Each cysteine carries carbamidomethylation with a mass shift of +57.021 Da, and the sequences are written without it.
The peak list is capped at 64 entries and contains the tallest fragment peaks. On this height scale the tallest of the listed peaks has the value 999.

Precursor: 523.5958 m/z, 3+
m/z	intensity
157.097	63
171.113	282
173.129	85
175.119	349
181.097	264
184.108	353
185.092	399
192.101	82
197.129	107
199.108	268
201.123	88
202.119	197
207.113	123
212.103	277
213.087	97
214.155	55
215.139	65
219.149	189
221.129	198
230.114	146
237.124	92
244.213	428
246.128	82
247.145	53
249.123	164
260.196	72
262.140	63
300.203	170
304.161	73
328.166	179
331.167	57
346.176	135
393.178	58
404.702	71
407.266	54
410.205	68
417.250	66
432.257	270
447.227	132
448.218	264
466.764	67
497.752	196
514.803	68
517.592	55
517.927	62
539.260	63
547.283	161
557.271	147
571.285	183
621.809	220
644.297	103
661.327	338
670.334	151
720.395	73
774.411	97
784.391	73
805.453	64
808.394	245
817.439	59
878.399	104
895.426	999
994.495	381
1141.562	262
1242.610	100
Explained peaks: 175.119 y1 | 304.161 y2 | 432.257 y3 | 547.283 y4 | 661.327 y5 | 331.167 y5 2+ | 808.394 y6 | 404.702 y6 2+ | 895.426 y7 | 448.218 y7 2+ | 994.495 y8 | 497.752 y8 2+ | 1141.562 y9 | 571.285 y9 2+ | 1242.610 y10 | 621.809 y10 2+ | 670.334 y11 2+ | 447.227 y11 3+ | 230.114 b2 | 644.297 y5-NH3 | 878.399 y7-NH3 | 212.103 b2-H2O | 213.087 b2-NH3 | 410.205 b4-H2O | 557.271 b5-H2O | 202.119 a2 | 517.592 p-H2O 3+ | 171.113 internal-TP-CO | 181.097 internal-TP-H2O | 199.108 internal-TP | 219.149 internal-FV-CO | 221.129 internal-TF-CO | 247.145 internal-FV | 249.123 internal-TF | 328.166 internal-PTF-H2O | 346.176 internal-PTF | 517.927 p-H2O 3+ isotope
Best hit: QTPTFVSFNDKER
Match probability: 0.99
Other contenders: n/a
Modifications: none; Elemental formula: C69H105N19O23; Calculated monoisotopic mass: 1567.7631 Da; Error: +1.6 ppm; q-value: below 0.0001; From protein: Heat shock protein 70, putative (EHI_197860, C4M8K8); Species: Entamoeba histolytica; Precursor neutral mass: 1567.766 Da; Residues the ladder does not order: Q1-T2

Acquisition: In terms of species, the sample is from Entamoeba histolytica HM-1:IMSS. Cleaved with trypsin. Measured on Orbitrap Fusion Lumos.